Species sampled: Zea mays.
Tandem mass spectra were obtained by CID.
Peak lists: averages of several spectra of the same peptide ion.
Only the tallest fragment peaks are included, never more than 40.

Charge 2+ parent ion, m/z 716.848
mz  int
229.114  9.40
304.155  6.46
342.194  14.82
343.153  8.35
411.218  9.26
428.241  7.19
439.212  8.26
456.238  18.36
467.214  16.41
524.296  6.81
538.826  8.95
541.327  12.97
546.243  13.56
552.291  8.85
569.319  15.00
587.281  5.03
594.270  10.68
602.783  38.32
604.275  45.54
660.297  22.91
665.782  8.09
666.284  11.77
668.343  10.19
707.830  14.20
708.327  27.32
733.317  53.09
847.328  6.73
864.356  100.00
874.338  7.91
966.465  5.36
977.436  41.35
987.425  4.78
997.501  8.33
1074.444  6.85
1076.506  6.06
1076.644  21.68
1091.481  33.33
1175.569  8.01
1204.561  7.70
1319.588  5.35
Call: LDLNLMEHYER
Estimated confidence: confident, 99%
Could also be: none
Matched intensity: 83%
Annotated peaks:
b2	229.114
y2	304.155
b3	342.194
internal-DLN	343.153
a4	428.241
b4-NH3	439.212
b4	456.238
y3	467.214
a5	541.327
y8 2+	546.243
b5-NH3	552.291
b5	569.319
y9-NH3 2+	594.270
y9 2+	602.783
y4	604.275
y10 2+	660.297
precursor-H2O 2+	707.830
precursor-NH3 2+	708.327
y5	733.317
y6-NH3	847.328
y6	864.356
b8	966.465
y7	977.436
y8-NH3	1074.444
y8	1091.481
y9	1204.561
y10	1319.588